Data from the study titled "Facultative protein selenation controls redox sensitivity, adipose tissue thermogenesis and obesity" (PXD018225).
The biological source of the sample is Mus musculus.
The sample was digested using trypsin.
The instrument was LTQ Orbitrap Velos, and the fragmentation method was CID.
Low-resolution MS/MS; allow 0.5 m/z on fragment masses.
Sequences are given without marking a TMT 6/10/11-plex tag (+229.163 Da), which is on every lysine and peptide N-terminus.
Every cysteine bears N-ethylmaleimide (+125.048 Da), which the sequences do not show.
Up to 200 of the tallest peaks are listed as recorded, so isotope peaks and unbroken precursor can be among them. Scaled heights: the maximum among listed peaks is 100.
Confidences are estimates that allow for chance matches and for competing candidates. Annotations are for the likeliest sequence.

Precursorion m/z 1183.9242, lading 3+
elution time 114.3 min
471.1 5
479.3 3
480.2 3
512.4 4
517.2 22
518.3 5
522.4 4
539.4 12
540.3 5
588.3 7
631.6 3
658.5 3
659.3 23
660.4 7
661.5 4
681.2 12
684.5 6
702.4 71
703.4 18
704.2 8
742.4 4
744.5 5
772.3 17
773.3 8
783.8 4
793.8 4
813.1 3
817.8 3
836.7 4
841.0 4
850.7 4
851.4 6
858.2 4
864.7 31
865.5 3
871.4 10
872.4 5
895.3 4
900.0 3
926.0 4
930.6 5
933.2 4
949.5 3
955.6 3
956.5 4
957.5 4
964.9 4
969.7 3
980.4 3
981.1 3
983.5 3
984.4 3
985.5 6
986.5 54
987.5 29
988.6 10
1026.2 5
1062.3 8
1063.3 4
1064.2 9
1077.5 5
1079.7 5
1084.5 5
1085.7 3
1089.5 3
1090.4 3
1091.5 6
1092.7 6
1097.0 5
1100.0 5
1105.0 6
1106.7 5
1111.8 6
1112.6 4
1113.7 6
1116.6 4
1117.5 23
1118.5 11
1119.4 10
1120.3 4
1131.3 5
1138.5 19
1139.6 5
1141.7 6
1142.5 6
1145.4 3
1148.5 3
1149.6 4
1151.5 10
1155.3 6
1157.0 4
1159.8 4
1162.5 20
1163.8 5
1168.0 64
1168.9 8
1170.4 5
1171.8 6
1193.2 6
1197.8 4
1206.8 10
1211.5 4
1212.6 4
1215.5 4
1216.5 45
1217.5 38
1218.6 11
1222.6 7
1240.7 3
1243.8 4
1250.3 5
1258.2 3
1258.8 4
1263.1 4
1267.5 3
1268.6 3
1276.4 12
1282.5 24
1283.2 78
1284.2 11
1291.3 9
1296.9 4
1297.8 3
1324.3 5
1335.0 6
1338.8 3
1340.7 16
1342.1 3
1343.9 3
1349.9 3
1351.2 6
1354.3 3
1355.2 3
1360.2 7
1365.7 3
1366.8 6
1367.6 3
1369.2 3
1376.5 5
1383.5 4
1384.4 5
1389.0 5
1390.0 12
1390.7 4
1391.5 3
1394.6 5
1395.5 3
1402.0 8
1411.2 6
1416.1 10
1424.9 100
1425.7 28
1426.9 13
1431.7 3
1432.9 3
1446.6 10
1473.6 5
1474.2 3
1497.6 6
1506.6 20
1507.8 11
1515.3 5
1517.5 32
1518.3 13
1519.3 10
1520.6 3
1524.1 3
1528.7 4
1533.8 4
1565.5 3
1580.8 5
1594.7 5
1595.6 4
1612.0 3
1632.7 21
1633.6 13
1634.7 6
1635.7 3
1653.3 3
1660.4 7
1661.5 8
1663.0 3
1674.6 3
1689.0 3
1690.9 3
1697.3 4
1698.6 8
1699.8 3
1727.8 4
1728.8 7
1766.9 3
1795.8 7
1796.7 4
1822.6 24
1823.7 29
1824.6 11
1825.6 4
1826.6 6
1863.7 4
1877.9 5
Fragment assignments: 702.4 [y_6+] | 1138.5 [y_10+] | 1267.5 [y_11+ +E] | 1168.0 [y_18++] | 1282.5 [y_20++ +MV] | 1390.0 [y_22++ +VD] | 1446.6 [y_23++ +I] | 1517.5 [y_25++ +AA] | 517.2 [b_3+ +S(+27.99)GD] | 588.3 [b_4+ +A] | 659.3 [b_5+ +A] | 772.3 [b_6+ +I] | 871.4 [b_7+ +V] | 986.5 [b_8+ +D] | 1117.5 [b_9+ +M] | 1216.5 [b_10+ +V] | 864.7 [b_13++ +PGK] | 1206.8 [b_18++] | 1424.9 [b_22++] | 1506.6 [b_23++ +Y] | 1416.1 [b_22-NH3++ or b_22-H2O++] | 518.3 [b_3+ 13C] | 660.4 [b_5+ 13C] | 703.4 [y_6+ 13C] | 773.3 [b_6+ 13C] | 872.4 [b_7+ 13C] | 987.5 [b_8+ 13C] | 1118.5 [b_9+ 13C] | 1139.6 [y_10+ 13C] | 1217.5 [b_10+ 13C] | 1268.6 [y_11+ 13C]
Proposed peptide: S(+27.99)GDAAIVDMVPGKPMCVESFSDYPPLGR 85%
Modifications: formylation on S1
Molecular formula: C151[13C]8H247N35[15N]2O48S3
Monoisotopic mass: 3548.7395 Da
Precursor error: +3.2 ppm
Bonds covered: 13 of 27
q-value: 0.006
Organism: Mus musculus